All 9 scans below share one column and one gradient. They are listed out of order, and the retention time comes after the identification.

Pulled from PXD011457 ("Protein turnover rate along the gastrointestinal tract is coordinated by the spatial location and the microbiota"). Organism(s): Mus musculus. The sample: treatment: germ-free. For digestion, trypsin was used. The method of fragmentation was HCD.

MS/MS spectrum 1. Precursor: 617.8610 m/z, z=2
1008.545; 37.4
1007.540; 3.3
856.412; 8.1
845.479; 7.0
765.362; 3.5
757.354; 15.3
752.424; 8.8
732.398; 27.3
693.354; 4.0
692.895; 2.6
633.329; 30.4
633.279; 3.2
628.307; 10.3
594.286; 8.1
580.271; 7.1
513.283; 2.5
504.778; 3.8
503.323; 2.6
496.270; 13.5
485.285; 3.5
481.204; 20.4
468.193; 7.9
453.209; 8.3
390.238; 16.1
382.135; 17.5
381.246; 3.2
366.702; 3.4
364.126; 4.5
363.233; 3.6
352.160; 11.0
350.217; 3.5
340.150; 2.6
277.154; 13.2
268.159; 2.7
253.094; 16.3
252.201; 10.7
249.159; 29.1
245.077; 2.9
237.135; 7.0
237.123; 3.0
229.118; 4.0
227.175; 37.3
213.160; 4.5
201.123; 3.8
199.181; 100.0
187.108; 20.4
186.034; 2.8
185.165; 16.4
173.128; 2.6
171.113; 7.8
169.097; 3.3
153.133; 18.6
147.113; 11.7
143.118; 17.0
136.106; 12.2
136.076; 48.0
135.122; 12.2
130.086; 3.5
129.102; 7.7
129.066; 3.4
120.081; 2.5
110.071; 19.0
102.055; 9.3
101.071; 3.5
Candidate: IIYIVHDEVK[Label:13C(6)] (0.99)
Labelled peaks:
102.055  immonium E
110.071  immonium H
135.122  y1-H2O
136.076  immonium Y
136.106  y1-NH3
153.133  y1
185.165  IV-CO internal
199.181  a2
201.123  EV-CO internal
213.160  IV internal
227.175  b2
229.118  EV internal
237.135  VH internal
245.077  DE internal
249.159  IY-CO internal
252.201  y2
253.094  HD internal
277.154  IY internal
350.217  IVH internal
352.160  VHD internal
363.233  y3-H2O
364.126  HDE-H2O internal
366.702  y6^2+
381.246  y3
382.135  HDE internal
390.238  b3
481.204  VHDE internal
496.270  y4
503.323  b4
504.778  y8^2+
513.283  YIVH internal
633.329  y5
732.398  y6
845.479  y7
1008.545  y8
Retention time: 32.6 min

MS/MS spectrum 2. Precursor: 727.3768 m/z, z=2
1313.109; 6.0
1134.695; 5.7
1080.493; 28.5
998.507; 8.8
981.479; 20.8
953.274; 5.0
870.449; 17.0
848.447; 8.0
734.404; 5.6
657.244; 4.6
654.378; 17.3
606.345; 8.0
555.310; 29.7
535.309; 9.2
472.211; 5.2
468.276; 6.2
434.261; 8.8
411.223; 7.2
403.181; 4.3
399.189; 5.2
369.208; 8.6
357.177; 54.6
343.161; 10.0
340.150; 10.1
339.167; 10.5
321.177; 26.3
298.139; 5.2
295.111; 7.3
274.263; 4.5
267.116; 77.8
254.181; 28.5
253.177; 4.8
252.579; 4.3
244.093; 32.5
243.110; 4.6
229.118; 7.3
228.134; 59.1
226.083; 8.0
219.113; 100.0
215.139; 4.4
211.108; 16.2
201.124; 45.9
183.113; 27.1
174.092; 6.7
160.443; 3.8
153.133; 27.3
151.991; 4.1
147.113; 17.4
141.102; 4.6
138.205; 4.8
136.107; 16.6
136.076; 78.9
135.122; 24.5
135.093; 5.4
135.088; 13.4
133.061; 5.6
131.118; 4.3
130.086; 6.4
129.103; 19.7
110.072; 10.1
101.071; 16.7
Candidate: INEVQTDVSVDTK[Label:13C(6)] (0.99)
Labelled peaks:
101.071  immonium Q
135.122  y1-H2O
136.107  y1-NH3
153.133  y1
211.108  b2-NH3
228.134  b2
254.181  y2
339.167  b3-H2O
340.150  b3-NH3
343.161  NEV internal
357.177  b3
369.208  y3
403.181  TDVS internal
468.276  y4
555.310  y5
654.378  y6
870.449  y8
981.479  y9-NH3
998.507  y9
Retention time: 29.4 min

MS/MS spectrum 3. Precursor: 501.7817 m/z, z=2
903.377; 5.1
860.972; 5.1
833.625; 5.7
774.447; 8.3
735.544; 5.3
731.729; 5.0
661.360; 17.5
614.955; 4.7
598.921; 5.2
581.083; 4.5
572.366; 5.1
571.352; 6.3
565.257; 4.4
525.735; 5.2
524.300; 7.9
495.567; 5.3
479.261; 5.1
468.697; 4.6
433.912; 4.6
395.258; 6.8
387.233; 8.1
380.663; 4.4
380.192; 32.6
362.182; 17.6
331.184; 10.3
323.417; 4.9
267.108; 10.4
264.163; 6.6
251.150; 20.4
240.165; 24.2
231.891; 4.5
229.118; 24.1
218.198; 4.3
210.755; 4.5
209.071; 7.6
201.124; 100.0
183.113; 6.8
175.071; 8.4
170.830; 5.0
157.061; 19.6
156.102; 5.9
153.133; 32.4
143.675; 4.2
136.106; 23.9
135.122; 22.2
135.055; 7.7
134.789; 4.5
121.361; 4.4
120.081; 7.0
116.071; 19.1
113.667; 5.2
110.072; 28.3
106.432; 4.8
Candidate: DIIHELEK[Label:13C(6)] (0.99)
Labelled peaks:
110.072  immonium H
135.122  y1-H2O
136.106  y1-NH3
153.133  y1
201.124  a2
229.118  b2
251.150  IH internal
264.163  y2-H2O
267.108  HE internal
331.184  y5^2+
362.182  IHE-H2O internal
380.192  IHE internal
395.258  y3
479.261  b4
524.300  y4
661.360  y5
774.447  y6
Retention time: 39.0 min

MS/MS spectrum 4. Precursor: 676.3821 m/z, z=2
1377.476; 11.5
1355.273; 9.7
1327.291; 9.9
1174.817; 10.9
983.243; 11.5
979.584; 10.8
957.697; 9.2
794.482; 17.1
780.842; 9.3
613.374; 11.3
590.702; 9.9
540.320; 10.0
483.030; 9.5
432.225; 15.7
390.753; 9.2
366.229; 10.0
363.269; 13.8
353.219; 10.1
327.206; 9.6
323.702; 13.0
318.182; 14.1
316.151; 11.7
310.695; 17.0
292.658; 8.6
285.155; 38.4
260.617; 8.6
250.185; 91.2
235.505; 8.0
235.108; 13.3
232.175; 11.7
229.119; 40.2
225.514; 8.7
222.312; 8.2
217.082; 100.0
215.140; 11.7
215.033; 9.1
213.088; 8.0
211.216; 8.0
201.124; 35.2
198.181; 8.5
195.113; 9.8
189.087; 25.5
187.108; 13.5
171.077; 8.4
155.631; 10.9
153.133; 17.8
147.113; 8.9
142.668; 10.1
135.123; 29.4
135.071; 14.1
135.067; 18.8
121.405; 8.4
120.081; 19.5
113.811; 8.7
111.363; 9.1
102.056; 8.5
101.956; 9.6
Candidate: TDVEINGLFIPK[Label:13C(6)] (0.99)
Labelled peaks:
102.056  immonium E
120.081  immonium F
135.123  y1-H2O
153.133  y1
189.087  a2
217.082  b2
232.175  y2-H2O
250.185  y2
285.155  ING internal
316.151  b3
318.182  GLF internal
363.269  y3
432.225  NGLF internal
794.482  y7
Retention time: 56.4 min

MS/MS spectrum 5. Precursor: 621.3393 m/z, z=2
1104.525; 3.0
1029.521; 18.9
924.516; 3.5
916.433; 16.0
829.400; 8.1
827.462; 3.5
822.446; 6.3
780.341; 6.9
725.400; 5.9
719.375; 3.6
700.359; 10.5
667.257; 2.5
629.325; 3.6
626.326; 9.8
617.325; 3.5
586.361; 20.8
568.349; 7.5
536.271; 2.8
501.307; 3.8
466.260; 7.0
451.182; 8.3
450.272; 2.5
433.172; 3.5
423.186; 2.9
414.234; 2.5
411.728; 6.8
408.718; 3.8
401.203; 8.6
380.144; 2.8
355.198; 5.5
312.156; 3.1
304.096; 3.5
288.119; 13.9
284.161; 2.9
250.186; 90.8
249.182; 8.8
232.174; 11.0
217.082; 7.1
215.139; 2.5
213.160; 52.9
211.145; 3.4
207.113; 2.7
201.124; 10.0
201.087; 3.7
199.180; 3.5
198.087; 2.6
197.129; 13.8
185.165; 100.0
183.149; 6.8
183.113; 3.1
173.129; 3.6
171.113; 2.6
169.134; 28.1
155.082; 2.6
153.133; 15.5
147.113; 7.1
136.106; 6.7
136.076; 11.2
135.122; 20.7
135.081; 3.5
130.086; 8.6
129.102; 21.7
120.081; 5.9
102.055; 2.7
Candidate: VILSEAYTDPK[Label:13C(6)] (0.99)
Labelled peaks:
102.055  immonium E
135.122  y1-H2O
136.076  immonium Y
136.106  y1-NH3
153.133  y1
173.129  LS-CO internal
183.113  LS-H2O internal
185.165  a2
201.087  EA internal
201.124  LS internal
213.160  b2
217.082  SE internal
232.174  y2-H2O
250.186  y2
288.119  SEA internal
380.144  YTD internal
401.203  LSEA internal
451.182  SEAY internal
466.260  y4
629.325  y5
700.359  y6
829.400  y7
916.433  y8
1029.521  y9
Retention time: 34.8 min

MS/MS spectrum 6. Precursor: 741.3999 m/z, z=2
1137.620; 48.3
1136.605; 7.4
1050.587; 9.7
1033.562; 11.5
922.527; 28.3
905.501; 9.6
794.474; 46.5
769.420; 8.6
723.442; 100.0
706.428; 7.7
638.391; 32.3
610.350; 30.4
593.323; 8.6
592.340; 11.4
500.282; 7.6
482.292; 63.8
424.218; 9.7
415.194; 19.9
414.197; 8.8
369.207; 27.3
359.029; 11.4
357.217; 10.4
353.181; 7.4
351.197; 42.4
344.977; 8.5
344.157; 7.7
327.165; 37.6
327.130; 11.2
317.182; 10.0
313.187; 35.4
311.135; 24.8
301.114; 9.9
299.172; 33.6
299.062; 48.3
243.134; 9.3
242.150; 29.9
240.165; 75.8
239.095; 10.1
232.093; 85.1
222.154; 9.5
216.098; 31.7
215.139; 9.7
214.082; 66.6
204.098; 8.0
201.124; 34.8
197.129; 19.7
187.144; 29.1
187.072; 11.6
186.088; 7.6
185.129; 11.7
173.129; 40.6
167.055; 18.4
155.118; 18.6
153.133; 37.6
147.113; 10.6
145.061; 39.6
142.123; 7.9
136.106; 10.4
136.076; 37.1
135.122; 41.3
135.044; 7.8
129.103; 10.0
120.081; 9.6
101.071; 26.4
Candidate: SGSISQQALQLESK[Label:13C(6)] (0.99)
Labelled peaks:
101.071  immonium Q
135.122  y1-H2O
136.106  y1-NH3
145.061  b2
153.133  y1
173.129  SI-CO internal
185.129  AL internal
201.124  SI internal
204.098  a3
214.082  b3-H2O
215.139  LE-CO internal
216.098  SQ internal
222.154  y2-H2O
232.093  b3
240.165  y2
242.150  LQ internal
243.134  LE internal
313.187  QAL internal
327.165  b4-H2O
344.157  SQQ internal
351.197  y3-H2O
369.207  y3
414.197  b5-H2O
415.194  SQQA internal
482.292  y4
592.340  y5-H2O
593.323  y5-NH3
610.350  y5
723.442  y6
794.474  y7
905.501  y8-NH3
922.527  y8
1033.562  y9-NH3
1050.587  y9
1137.620  y10
Retention time: 37.5 min

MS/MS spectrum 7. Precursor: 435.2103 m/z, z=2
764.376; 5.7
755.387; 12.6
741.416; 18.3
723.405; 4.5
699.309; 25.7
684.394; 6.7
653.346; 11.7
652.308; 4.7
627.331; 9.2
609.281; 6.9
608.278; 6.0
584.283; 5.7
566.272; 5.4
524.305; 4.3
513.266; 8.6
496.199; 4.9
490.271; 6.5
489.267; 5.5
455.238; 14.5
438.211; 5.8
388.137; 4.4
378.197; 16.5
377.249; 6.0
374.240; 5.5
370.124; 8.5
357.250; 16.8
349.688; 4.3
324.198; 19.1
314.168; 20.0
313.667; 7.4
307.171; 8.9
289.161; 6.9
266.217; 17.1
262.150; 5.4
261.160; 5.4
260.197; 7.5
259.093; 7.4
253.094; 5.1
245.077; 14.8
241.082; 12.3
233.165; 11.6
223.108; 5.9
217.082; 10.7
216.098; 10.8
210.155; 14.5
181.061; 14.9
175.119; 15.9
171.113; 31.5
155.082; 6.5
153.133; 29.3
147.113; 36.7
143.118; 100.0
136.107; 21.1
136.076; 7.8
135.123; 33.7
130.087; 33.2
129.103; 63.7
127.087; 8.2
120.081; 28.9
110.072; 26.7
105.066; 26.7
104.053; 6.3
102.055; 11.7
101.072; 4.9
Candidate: AVDEMNGK[Label:13C(6)] (0.99)
Labelled peaks:
102.055  immonium E
104.053  immonium M
135.123  y1-H2O
136.107  y1-NH3
143.118  a2
153.133  y1
171.113  b2
210.155  y2
307.171  y3-NH3
324.198  y3
438.211  y4-NH3
455.238  y4
566.272  y5-H2O
584.283  y5
699.309  y6
Retention time: 8.1 min

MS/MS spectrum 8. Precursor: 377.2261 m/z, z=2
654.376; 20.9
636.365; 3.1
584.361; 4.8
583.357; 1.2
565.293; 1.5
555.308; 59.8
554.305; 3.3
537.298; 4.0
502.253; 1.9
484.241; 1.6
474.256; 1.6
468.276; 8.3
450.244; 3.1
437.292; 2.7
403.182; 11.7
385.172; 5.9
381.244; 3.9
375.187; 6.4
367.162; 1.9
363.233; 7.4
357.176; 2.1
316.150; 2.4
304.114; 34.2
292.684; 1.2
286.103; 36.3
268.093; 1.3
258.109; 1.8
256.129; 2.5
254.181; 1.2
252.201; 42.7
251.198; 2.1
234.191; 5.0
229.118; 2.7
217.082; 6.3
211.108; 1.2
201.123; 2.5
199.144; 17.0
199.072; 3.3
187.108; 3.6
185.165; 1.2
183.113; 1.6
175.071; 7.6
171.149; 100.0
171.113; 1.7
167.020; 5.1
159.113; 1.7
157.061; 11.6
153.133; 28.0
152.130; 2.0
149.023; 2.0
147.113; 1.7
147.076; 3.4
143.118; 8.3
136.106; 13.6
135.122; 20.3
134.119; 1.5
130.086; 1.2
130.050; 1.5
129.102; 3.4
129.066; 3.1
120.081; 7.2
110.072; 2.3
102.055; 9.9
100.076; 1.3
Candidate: VVSSEVK[Label:13C(6)] (0.99)
Labelled peaks:
102.055  immonium E
135.122  y1-H2O
136.106  y1-NH3
147.076  SS-CO internal
153.133  y1
157.061  SS-H2O internal
159.113  VS-CO internal
171.149  a2
175.071  SS internal
187.108  VS internal
199.072  SE-H2O internal
199.144  b2
201.123  EV-CO internal
211.108  EV-H2O internal
217.082  SE internal
229.118  EV internal
234.191  y2-H2O
252.201  y2
286.103  SSE-H2O internal
304.114  SSE internal
316.150  SEV internal
363.233  y3-H2O
381.244  y3
403.182  VSSE internal
468.276  y4
474.256  a5
484.241  b5-H2O
502.253  b5
537.298  y5-H2O
555.308  y5
636.365  y6-H2O
654.376  y6
Retention time: 6.8 min

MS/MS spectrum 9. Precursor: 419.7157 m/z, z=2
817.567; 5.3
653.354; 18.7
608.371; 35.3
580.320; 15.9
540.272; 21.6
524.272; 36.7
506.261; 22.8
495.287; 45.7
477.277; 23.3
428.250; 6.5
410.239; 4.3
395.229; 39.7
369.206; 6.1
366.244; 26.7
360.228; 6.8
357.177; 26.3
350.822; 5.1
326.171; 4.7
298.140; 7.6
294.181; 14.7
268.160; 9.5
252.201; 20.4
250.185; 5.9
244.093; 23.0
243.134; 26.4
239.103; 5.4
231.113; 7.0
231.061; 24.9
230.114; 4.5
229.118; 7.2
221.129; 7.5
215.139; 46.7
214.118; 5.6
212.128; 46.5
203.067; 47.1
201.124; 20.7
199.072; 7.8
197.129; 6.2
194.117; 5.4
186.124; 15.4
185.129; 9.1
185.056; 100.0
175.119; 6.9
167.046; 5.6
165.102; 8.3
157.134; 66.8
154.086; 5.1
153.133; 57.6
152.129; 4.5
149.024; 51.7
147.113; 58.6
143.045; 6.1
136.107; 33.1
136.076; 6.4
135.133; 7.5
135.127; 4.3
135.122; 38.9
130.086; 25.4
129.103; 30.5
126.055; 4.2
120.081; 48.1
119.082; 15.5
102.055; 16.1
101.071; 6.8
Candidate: DDLENVK[Label:13C(6)] (0.99)
Labelled peaks:
102.055  immonium E
135.122  y1-H2O
136.107  y1-NH3
153.133  y1
203.067  a2
231.061  b2
252.201  y2
357.177  LEN internal
366.244  y3
477.277  y4-H2O
495.287  y4
608.371  y5
Retention time: 15.4 min